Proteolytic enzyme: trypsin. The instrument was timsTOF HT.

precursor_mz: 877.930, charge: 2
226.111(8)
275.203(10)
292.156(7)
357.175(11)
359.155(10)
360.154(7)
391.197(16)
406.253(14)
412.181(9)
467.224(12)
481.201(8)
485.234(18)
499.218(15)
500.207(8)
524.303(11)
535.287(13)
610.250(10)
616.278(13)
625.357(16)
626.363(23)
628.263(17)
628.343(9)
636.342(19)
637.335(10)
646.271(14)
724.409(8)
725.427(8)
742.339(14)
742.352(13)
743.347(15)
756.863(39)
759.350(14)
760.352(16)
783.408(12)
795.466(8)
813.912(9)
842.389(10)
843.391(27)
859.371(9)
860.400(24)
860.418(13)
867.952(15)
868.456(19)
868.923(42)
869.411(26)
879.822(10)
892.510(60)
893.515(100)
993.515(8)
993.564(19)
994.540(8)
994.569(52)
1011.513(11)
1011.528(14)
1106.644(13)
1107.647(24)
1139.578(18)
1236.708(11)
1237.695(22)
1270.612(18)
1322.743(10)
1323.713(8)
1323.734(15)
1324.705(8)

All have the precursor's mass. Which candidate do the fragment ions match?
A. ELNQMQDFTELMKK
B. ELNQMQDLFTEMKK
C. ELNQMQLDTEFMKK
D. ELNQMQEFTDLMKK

B, namely ELNQMQDLFTEMKK.

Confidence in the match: 99%
Fragment ions:
* 275.203 = y2
* 357.175 = b3
* 406.253 = y3
* 467.224 = b4-H2O
* 485.234 = b4
* 535.287 = y4
* 616.278 = b5
* 636.342 = y5
* 756.863 = y12++
* 783.408 = y6
* 859.371 = b7
* 868.923 = precursor-H2O++
* 869.411 = precursor-NH3++
* 993.515 = y8-H2O
* 1011.513 = y8
* 1139.578 = y9
* 1270.612 = y10